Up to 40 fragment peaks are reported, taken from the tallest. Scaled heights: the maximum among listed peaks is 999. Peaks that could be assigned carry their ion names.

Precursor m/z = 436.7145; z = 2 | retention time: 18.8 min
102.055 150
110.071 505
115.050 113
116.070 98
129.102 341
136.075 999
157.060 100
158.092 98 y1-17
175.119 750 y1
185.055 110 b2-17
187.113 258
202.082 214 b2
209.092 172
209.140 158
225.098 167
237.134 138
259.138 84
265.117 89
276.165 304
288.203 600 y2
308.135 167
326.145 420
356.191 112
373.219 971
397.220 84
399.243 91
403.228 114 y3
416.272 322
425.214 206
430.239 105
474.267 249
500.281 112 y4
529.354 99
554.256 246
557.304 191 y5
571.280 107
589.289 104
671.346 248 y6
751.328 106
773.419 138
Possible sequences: {"SNNGPDLR": "99%"}
Elemental formula: C34H57N13O14; Intensity explained: 25%; Observed mass: 871.414 Da; Order taken from the database: S1-N2

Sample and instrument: The peptides come from proteins digested with trypsin. MS instrument: Q Exactive HF.